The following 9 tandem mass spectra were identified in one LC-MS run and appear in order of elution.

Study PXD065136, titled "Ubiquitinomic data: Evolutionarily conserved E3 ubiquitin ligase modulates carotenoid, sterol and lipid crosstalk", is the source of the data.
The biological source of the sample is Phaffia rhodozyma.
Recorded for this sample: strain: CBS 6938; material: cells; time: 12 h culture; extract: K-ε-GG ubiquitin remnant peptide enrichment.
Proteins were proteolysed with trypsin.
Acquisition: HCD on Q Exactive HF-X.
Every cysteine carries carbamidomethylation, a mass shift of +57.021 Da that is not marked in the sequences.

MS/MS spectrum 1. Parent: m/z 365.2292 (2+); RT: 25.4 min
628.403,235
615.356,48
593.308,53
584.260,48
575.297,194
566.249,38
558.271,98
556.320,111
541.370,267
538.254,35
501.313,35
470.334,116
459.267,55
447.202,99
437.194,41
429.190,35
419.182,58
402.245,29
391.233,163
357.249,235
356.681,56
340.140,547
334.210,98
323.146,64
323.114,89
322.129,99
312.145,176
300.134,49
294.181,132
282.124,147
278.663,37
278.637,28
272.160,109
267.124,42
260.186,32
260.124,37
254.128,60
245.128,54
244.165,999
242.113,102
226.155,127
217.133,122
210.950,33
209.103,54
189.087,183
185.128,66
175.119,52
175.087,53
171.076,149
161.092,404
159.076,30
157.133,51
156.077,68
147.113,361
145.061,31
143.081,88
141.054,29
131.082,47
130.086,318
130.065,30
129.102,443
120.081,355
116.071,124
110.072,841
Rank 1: TSAILPK
Probability correct: 0.99
Other contenders: none
Measured neutral mass: 728.444 Da
Ion assignments: 244.17 -> y2; 129.10 -> y1-H2O; 161.09 -> a2; 147.11 -> y1; 130.09 -> y1-NH3; 541.37 -> y5; 628.40 -> y6; 357.25 -> y3; 189.09 -> b2; 171.08 -> b2-H2O; 226.16 -> y2-H2O; 470.33 -> y4; 272.16 -> SAI internal; 242.11 -> b3-H2O; 260.12 -> b3
Likely co-fragmented peptide: AHNLTPGNLR/3 at m/z 364.87, with 175.12 -> y1; 209.10 -> b2; 323.15 -> b3; 402.25 -> y3; 459.27 -> y4; 556.32 -> y5

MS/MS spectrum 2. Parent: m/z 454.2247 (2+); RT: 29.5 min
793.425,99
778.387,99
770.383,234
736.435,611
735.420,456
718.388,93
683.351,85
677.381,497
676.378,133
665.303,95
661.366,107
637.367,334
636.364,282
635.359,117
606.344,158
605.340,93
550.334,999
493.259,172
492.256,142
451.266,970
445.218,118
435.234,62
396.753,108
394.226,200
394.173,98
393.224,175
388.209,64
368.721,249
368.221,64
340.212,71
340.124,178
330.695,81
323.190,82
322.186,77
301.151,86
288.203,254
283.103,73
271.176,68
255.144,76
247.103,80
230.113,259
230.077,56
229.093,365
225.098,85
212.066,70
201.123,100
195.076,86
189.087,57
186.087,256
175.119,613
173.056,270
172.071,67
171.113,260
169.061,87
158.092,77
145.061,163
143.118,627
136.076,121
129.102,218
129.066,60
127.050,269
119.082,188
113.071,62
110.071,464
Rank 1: HSYTFPR
Probability correct: 0.85
Other contenders: anything else, 0.15
Source protein: Lectin VIP36, involved in the transport of glycoproteins carrying high mannose-type glycans (A0A0F7SU15)
Location: 155-161
Measured neutral mass: 906.435 Da
Ion assignments: 175.12 -> y1; 110.07 -> imm(H); 770.38 -> y6; 136.08 -> imm(Y); 445.22 -> prec-H2O++; 225.10 -> b2; 683.35 -> y5; 158.09 -> y1-NH3; 255.14 -> y2-NH3
Likely co-fragmented peptide: GDGQVYLR/2 at m/z 454.24, with 173.06 -> b2; 230.08 -> b3; 288.20 -> y2; 451.27 -> y3; 550.33 -> y4; 735.42 -> y6

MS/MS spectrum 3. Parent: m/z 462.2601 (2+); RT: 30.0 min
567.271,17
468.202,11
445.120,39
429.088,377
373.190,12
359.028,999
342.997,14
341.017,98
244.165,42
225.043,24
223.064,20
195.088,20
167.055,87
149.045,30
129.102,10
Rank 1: GHCLVIPK
Probability correct: 0.90
Other contenders: none
Source protein: Hit family protein 1 (A0A0F7SL95)
Location: 41-48
Measured neutral mass: 922.506 Da
Ion assignments: 244.17 -> y2; 195.09 -> b2; 567.27 -> b5; 468.20 -> b4; 129.10 -> y1-H2O

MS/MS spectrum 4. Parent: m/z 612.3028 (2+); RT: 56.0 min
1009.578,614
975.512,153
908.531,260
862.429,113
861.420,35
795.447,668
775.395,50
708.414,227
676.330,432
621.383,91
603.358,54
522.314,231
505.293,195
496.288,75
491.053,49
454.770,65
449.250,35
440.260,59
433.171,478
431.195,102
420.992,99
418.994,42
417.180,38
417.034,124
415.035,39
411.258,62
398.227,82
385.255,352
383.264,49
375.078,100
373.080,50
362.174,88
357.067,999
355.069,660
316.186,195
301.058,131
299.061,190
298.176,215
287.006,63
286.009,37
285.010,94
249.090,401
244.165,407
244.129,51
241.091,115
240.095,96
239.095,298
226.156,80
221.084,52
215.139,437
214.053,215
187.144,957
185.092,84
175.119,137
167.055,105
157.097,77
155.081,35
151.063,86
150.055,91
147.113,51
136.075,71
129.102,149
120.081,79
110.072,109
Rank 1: TM[Oxidation]LSVPGYDPK
Probability correct: 0.99
Other contenders: none
Source protein: Valine--tRNA ligase, mitochondrial (A0A0F7SVW6)
Location: 318-328
Measured neutral mass: 1222.591 Da
Ion assignments: 676.33 -> y6; 244.17 -> y2; 249.09 -> b2; 298.18 -> b3-CH4SO; 975.51 -> y9; 129.10 -> y1-H2O; 862.43 -> y8; 431.20 -> b4-H2O; 362.17 -> b3; 185.09 -> b2-CH4SO; 226.16 -> y2-H2O; 136.08 -> imm(Y); 147.11 -> y1; 775.40 -> y7
Likely co-fragmented peptide: TLTLSSVHPIR/2 at m/z 612.36, with 175.12 -> y1; 215.14 -> b2; 316.19 -> b3; 385.26 -> y3; 522.31 -> y4; 621.38 -> y5; 708.41 -> y6; 795.45 -> y7; 908.53 -> y8; 1009.58 -> y9

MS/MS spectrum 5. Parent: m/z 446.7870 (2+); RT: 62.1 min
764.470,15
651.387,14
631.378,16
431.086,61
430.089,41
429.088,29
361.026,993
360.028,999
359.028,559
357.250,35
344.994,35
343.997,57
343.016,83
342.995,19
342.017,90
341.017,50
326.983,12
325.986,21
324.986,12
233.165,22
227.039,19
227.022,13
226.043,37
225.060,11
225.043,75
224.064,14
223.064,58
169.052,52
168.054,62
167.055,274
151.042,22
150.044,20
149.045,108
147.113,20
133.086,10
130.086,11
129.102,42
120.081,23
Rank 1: KIFFPLK
Probability correct: 0.90
Other contenders: none
Source protein: Ammonium-dependent carbamoyl phosphate synthetase (A0A0F7ST74)
Location: 1060-1066
Measured neutral mass: 891.559 Da
Ion assignments: 129.10 -> y1-H2O; 357.25 -> y3; 120.08 -> imm(F); 147.11 -> y1; 764.47 -> y6; 651.39 -> y5; 130.09 -> y1-NH3

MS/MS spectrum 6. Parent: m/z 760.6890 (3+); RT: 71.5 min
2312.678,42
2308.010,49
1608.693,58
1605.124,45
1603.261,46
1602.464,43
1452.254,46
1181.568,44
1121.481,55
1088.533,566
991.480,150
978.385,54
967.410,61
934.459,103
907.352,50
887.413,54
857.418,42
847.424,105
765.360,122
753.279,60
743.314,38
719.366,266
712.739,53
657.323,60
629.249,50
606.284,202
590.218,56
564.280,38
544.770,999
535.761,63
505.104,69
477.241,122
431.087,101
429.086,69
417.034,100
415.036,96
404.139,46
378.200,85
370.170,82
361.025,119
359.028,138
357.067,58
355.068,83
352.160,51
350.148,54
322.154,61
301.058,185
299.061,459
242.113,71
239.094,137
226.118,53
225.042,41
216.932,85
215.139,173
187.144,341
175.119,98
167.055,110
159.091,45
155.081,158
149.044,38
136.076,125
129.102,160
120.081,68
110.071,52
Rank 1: TIYWSSNDPGAPGSQLESNTR
Probability correct: 0.99
Other contenders: none
Source protein: Pleckstrin homology-like domain (A0A0F7SMT2)
Location: 1503-1523
Measured neutral mass: 2279.045 Da
Ion assignments: 544.77 -> y10++; 1088.53 -> y10; 187.14 -> a2; 719.37 -> y6; 606.28 -> y5; 215.14 -> b2; 155.08 -> PG internal; 991.48 -> y9; 136.08 -> imm(Y); 477.24 -> y4; 847.42 -> y7; 934.46 -> y8; 175.12 -> y1; 378.20 -> b3; 370.17 -> PGSQ internal; 242.11 -> PGS internal; 535.76 -> y10-H2O++; 967.41 -> b8; 322.15 -> YW-CO internal; 657.32 -> y13++; 1121.48 -> b10; 350.15 -> YW internal; 226.12 -> PGA internal; 404.14 -> SSND internal; 159.09 -> imm(W); 564.28 -> b4

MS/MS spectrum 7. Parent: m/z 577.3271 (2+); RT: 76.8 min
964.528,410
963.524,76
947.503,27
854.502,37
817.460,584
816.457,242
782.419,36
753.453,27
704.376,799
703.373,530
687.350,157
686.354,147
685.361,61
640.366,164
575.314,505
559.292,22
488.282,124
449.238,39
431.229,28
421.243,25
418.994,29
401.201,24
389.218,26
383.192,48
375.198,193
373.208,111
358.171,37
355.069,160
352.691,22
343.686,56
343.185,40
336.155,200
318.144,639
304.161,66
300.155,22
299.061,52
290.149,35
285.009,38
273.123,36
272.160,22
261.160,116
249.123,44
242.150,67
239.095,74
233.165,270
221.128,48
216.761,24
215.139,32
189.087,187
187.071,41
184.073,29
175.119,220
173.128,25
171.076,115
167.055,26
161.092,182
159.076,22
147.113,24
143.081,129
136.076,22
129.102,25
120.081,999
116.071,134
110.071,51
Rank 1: GEITLPGLPEK
Probability correct: 0.90
Other contenders: none
Source protein: Branched-chain-amino-acid aminotransferase (A0A0F7SPC9)
Location: 286-296
Measured neutral mass: 1152.640 Da
Ion assignments: 640.37 -> y6; 373.21 -> y3; 383.19 -> b4-H2O; 187.07 -> b2; 854.50 -> y8; 753.45 -> y7; 129.10 -> y1-H2O; 401.20 -> b4; 147.11 -> y1; 159.08 -> a2; 272.16 -> y5++; 300.16 -> b3
Likely co-fragmented peptide: STFLQSIAER/2 at m/z 576.31, with 175.12 -> y1; 189.09 -> b2; 304.16 -> y2; 336.16 -> b3; 375.20 -> y3; 449.24 -> b4; 488.28 -> y4; 575.31 -> y5; 703.37 -> y6; 816.46 -> y7; 963.52 -> y8

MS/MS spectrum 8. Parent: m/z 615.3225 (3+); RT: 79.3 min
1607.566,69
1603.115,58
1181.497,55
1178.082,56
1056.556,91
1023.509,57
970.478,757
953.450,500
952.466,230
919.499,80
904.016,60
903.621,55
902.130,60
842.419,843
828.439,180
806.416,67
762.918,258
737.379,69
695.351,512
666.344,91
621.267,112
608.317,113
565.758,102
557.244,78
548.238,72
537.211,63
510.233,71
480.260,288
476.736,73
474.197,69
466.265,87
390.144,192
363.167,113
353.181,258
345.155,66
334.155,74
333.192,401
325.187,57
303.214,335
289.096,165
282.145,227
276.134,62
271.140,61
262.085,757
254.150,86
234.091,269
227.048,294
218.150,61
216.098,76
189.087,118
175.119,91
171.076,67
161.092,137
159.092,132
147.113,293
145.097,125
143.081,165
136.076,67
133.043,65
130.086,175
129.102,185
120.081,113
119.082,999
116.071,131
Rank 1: STMGGQLLHLTGMVDKR
Probability correct: 0.90
Other contenders: none
Source protein: Eukaryotic peptide chain release factor GTP-binding subunit (A0A0F7SH46)
Location: 313-329
Measured neutral mass: 1842.946 Da
Ion assignments: 303.21 -> y2; 762.92 -> y14++; 828.44 -> y15++; 161.09 -> a2; 189.09 -> b2; 1056.56 -> y9; 175.12 -> y1; 919.50 -> y8; 171.08 -> b2-H2O; 806.42 -> y7
Likely co-fragmented peptide: TCQFSQFWK/2 at m/z 616.28, with 147.11 -> y1; 262.09 -> b2; 333.19 -> y2; 390.14 -> b3; 480.26 -> y3; 537.21 -> b4; 608.32 -> y4; 695.35 -> y5; 842.42 -> y6; 970.48 -> y7

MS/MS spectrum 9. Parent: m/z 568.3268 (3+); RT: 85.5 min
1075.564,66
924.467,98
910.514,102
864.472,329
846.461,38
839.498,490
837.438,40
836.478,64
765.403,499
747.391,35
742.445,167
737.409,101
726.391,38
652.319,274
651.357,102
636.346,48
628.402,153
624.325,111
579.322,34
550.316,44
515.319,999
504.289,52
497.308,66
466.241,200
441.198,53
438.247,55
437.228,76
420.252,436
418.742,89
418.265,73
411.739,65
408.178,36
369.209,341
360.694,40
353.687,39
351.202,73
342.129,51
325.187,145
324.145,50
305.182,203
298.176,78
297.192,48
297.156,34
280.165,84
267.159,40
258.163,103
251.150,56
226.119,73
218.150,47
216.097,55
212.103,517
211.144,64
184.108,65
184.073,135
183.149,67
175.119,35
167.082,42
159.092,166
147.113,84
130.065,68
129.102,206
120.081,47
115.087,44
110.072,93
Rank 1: SQLHWLVPNIPLSAK
Probability correct: 0.99
Other contenders: none
Source protein: Phosphatidylethanolamine binding protein (A0A0F7SSZ6)
Location: 281-295
Measured neutral mass: 1701.959 Da
Ion assignments: 515.32 -> y5; 212.10 -> PN internal; 765.40 -> b6; 839.50 -> y8; 420.25 -> y8++; 864.47 -> b7; 652.32 -> b5; 129.10 -> y1-H2O; 305.18 -> y3; 466.24 -> b4; 742.45 -> y7; 159.09 -> imm(W); 628.40 -> y6; 325.19 -> PNI internal; 624.33 -> a5; 258.16 -> y5++; 737.41 -> a6; 110.07 -> imm(H); 147.11 -> y1; 280.17 -> PLS-H2O internal; 298.18 -> PLS internal; 437.23 -> LHW internal; 418.27 -> y4; 183.15 -> IP-CO internal; 1075.56 -> b9; 497.31 -> y5-H2O; 411.74 -> y8-NH3++; 184.11 -> PN-CO internal; 836.48 -> a7; 211.14 -> IP internal; 251.15 -> LH internal; 438.25 -> a4; 216.10 -> b2; 324.15 -> HW internal; 218.15 -> y2; 550.32 -> LHWL internal; 846.46 -> b7-H2O; 747.39 -> b6-H2O